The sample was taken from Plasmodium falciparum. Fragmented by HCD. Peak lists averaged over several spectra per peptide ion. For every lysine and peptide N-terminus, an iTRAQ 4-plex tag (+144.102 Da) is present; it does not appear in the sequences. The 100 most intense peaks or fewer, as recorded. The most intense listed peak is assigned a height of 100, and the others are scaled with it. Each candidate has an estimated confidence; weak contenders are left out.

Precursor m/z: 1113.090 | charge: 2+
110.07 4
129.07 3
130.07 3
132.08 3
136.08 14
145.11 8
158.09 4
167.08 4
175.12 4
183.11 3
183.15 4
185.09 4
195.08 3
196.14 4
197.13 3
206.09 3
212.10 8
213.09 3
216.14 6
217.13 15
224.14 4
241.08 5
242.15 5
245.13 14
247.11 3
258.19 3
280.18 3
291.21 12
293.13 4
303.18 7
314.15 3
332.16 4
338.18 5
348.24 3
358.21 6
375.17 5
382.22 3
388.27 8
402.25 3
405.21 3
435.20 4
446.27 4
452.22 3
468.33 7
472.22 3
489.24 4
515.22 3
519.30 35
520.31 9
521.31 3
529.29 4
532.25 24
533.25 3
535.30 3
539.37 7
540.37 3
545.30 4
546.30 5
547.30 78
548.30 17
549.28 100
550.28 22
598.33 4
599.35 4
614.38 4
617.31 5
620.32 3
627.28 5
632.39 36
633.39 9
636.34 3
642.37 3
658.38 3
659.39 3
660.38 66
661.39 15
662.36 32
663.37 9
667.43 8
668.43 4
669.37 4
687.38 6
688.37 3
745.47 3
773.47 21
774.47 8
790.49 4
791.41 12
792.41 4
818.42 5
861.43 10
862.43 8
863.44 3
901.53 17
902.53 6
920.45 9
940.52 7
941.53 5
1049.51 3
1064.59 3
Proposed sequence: ASPFLLQYIQEEIPNYR (99%)
Modifications: only the fixed ones
Elemental formula: C101[13C]3H157N24[15N]O29
Calculated monoisotopic mass: 2224.1650 Da
Residues the ladder does not order: P3-F4, I9-Q10
Peak labels: 136.08 = imm(Y) | 145.11 = intact tag | 158.09 = y1-NH3 | 167.08 = int(SP-H2O) | 175.12 = y1 | 185.09 = int(SP) | 212.10 = int(PN) | 216.14 = b1 | 217.13 = int(PF-CO) | 242.15 = int(LQ) | 245.13 = int(PF) | 303.18 = b2 | 314.15 = int(SPF-H2O) | 332.16 = int(SPF) | 338.18 = y2 | 358.21 = int(PFL) | 375.17 = int(PNY) | 382.22 = b3-H2O | 405.21 = int(LQY) | 435.20 = y3-NH3 | 452.22 = y3 | 519.30 = a4 | 520.31 = a4 isotope | 521.31 = a4 2nd isotope | 529.29 = b4-H2O | 532.25 = y4-NH3 | 533.25 = y4-NH3 isotope | 547.30 = b4 | 548.30 = b4 isotope | 549.28 = y4 | 550.28 = y4 isotope | 599.35 = int(PFLLQ) | 632.39 = a5 | 633.39 = a5 isotope | 642.37 = b5-H2O | 660.38 = b5 | 661.39 = b5 isotope | 662.36 = y5 | 663.37 = y5 isotope | 745.47 = a6 | 773.47 = b6 | 774.47 = b6 isotope | 791.41 = y6 | 792.41 = y6 isotope | 901.53 = b7 | 902.53 = b7 isotope | 920.45 = y7 | 1064.59 = b8